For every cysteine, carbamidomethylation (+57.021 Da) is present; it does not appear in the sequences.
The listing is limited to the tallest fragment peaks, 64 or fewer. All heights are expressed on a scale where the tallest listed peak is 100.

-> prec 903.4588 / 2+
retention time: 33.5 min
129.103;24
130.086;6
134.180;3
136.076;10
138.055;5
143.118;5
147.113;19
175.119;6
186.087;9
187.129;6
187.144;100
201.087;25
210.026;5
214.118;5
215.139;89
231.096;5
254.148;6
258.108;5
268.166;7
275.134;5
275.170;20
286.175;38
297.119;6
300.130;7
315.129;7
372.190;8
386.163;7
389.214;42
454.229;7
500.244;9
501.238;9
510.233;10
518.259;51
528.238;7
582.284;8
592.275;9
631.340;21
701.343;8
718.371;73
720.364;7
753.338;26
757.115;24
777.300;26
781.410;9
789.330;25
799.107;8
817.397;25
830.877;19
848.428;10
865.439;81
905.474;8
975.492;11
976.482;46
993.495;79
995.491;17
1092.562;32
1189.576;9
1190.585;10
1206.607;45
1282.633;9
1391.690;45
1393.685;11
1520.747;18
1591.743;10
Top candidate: TLAEGQNVQFSIENGAK, secure
Monoisotopic mass: 1804.8955 Da | Precursor mass error: +4.2 ppm | Share of listed intensity explained: 76% | Backbone bonds with an ion: 13 of 16 | Order taken from the database: T1-L2, G5-Q6, G15-A16
Labelled peaks: y1 147.113 | y3 275.170 | y4 389.214 | y5 518.259 | y6 631.340 | y7 718.371 | y8 865.439 | y9 993.495 | y10 1092.562 | y11 1206.607 | y13 1391.690 | y14 1520.747 | b2 215.139 | b3 286.175 | y1-H2O 129.103 | y1-NH3 130.086 | y4-NH3 372.190 | y5-H2O 500.244 | y5-NH3 501.238 | y7-NH3 701.343 | y9-H2O 975.492 | y9-NH3 976.482 | y11-NH3 1189.576 | b3-H2O 268.166 | b5-H2O 454.229 | b6-H2O 582.284 | a2 187.144 | internal GQ 186.087 | internal AE 201.087 | internal NV 214.118 | internal AEG 258.108 | internal EGQ-H2O 297.119 | internal GQN 300.130 | internal EGQ 315.129 | internal AEGQ 386.163 | y11-NH3 isotope 1190.585

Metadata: For digestion, trypsin was used. MS2 spectra: HCD, acquired on Q Exactive HF.